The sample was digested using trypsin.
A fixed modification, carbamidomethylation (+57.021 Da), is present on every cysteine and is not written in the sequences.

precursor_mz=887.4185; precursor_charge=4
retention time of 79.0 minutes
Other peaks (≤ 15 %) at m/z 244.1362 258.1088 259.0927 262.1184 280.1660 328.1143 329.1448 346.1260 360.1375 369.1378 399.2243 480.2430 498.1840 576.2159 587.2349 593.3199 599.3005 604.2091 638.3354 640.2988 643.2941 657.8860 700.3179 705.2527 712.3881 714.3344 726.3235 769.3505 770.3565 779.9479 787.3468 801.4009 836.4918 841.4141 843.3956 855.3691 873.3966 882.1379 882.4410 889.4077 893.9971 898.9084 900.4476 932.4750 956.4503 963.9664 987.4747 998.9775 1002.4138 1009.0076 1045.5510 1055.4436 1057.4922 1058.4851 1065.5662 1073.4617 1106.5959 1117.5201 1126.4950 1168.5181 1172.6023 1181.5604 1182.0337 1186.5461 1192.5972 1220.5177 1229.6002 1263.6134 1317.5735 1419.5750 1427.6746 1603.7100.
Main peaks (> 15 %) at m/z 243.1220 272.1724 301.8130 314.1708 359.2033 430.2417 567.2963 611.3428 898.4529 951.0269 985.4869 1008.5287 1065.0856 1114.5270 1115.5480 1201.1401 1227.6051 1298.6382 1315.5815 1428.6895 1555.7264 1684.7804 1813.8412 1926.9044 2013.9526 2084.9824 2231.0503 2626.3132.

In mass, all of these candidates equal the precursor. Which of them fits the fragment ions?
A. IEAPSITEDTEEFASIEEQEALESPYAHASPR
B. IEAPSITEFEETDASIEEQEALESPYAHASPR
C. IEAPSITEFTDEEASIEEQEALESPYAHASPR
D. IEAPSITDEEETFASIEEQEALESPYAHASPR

A

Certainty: 99%
Fragment matches:
258.11 → int(EQ)
259.09 → int(EE)
272.17 → y2
314.17 → b3
328.11 → int(TED-H2O)
329.14 → int(QEA)
346.13 → int(TED)
359.20 → y3
360.14 → int(TEE)
399.22 → int(PSIT)
430.24 → y4
480.24 → b5-H2O
567.30 → y5
593.32 → b6-H2O
611.34 → b6
638.34 → y6
643.29 → int(PSITED)
712.39 → b7
801.40 → y7
841.41 → b8
898.45 → y8
898.91 → y16-NH3++
956.45 → b9
963.97 → y17++
985.49 → y9
998.98 → y18-NH3++
1057.49 → b10
1114.53 → y10
1168.52 → b11-H2O
1186.55 → b11
1227.61 → y11
1298.64 → y12
1315.58 → b12
1427.67 → y13
1428.69 → y13 iso1
1555.73 → y14
1684.78 → y15
1813.84 → y16
1926.90 → y17
2013.95 → y18
2084.98 → y19